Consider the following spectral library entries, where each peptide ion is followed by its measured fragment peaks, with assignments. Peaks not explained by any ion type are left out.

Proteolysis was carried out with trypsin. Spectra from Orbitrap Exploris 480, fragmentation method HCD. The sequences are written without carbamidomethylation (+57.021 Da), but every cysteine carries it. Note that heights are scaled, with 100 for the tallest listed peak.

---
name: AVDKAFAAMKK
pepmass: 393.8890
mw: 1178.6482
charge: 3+
ions:
- x: 120.080
  h: 60
  ion: "F immonium"
- x: 129.102
  h: 100
  ion: "y1-18"
- x: 130.086
  h: 19
  ion: "y1-17"
- x: 143.118
  h: 75
  ion: "a2"
- x: 147.112
  h: 37
  ion: "y1"
- x: 171.112
  h: 21
  ion: "b2"
- x: 275.207
  h: 12
  ion: "y2"
- x: 505.275
  h: 8
  ion: "y9(2+)"
- x: 548.321
  h: 8
  ion: "y5"
- x: 695.383
  h: 9
  ion: "y6"
- x: 766.426
  h: 14
  ion: "y7"
Est. probability: 99%